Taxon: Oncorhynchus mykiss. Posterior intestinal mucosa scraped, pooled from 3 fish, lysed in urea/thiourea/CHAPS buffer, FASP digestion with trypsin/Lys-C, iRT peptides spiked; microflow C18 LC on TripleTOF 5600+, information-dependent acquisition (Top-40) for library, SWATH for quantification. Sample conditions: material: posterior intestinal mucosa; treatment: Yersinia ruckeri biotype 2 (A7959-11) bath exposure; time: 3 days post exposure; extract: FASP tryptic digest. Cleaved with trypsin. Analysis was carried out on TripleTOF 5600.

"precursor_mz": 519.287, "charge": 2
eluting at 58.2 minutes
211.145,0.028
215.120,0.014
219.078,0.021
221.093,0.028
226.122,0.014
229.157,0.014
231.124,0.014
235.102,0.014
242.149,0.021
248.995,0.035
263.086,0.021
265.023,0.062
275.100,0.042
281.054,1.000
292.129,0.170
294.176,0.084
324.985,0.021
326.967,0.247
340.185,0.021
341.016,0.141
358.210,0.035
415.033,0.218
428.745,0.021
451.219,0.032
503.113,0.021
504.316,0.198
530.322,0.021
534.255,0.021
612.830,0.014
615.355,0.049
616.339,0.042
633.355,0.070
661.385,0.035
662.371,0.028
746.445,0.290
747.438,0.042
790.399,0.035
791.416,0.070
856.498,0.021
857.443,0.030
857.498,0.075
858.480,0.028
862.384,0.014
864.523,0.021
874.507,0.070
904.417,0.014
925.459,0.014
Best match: YQIEPLFK - 0.99
Formula: C51H76N10O13
Calculated mass: 1036.5593 Da
Matched intensity: 32%
Cleavages seen: 5 of 7
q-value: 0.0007
Peaks accounted for: [(275.10, "b2-NH3"), (292.13, "b2"), (294.18, "y2"), (340.19, "int(IEP)"), (358.21, "int(PLF)"), (428.75, "y7-H2O++"), (504.32, "y4"), (534.26, "b4"), (615.36, "y5-H2O"), (616.34, "y5-NH3"), (633.36, "y5"), (746.45, "y6"), (856.50, "y7-H2O"), (874.51, "y7")]